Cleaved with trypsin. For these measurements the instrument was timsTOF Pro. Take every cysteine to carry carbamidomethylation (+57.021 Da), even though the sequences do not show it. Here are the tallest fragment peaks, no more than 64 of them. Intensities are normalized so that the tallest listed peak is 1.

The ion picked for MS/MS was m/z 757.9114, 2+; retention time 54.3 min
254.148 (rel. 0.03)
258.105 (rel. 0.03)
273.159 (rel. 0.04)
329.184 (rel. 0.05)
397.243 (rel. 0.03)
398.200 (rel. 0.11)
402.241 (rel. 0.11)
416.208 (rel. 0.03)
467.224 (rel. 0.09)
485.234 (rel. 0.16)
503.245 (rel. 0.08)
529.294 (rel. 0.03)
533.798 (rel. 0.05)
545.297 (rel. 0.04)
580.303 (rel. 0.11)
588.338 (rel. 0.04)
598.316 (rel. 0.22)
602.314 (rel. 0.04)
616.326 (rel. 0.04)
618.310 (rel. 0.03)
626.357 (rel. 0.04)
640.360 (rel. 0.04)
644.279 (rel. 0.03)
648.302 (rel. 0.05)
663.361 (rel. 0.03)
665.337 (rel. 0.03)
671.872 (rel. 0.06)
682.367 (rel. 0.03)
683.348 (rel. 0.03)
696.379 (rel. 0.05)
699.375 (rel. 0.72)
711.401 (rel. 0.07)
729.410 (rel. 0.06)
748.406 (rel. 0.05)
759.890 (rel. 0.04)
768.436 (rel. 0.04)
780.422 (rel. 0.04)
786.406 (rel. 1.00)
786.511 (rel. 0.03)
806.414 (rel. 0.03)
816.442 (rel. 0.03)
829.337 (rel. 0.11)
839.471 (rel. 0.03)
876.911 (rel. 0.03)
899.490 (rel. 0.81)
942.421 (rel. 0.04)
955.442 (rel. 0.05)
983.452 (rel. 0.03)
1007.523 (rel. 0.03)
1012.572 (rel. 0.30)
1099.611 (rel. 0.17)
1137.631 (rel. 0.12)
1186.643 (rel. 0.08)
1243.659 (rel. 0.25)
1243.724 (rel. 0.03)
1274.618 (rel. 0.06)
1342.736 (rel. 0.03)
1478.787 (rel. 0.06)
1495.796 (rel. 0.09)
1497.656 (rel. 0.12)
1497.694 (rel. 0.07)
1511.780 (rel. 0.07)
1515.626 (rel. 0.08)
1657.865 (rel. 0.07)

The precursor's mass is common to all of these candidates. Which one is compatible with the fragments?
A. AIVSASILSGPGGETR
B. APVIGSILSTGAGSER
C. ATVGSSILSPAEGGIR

Final answer: C, ATVGSSILSPAEGGIR.

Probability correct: 99%
Interpreted peaks: {"254.15": "b3-H2O", "258.11": "int AEG", "329.18": "b4", "398.20": "b5-H2O", "402.24": "y4", "416.21": "b5", "485.23": "b6-H2O", "503.25": "b6", "598.32": "b7-H2O", "602.31": "y6", "616.33": "b7", "663.36": "y14-NH3++", "671.87": "y14++", "699.38": "y7", "711.40": "b8-H2O", "729.41": "b8", "786.41": "y8", "816.44": "b9", "899.49": "y9", "1012.57": "y10", "1099.61": "y11", "1186.64": "y12", "1243.66": "y13", "1342.74": "y14"}